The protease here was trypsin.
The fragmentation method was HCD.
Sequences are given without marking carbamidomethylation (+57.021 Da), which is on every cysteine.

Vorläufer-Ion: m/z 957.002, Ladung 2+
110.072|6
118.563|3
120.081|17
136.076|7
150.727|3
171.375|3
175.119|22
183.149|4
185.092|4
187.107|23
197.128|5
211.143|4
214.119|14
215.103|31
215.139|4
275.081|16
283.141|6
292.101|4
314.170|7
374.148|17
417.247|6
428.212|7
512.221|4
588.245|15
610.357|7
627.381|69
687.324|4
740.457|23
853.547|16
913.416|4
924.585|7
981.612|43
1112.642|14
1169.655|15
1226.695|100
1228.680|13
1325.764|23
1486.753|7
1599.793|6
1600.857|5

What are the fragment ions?
y1 +R 175.12 | y3 +LE 417.25 | y5 +PL 627.38 | y6 +L 740.46 | y7 +L 853.55 | y8 +A 924.59 | y9 +G 981.61 | y10 +M 1112.64 | y11 +G 1169.66 | y12 +G 1226.70 | y13 +V 1325.76 | b2 +DV 215.10 | b3 +V 314.17 | b4 +N 428.21 | b5 +C 588.25 | b6 +V 687.32 | y5-NH3 610.36 | a2 187.11 | int LP-CO 183.15 | int LP 211.14 | int VN 214.12 | int NC 275.08 | int VNC 374.15

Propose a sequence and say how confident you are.
DVVNCVGGMGALLPLLER (99%)

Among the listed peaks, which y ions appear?
y1, y3, y5, y6, y7, y8, y9, y10, y11, y12 and y13.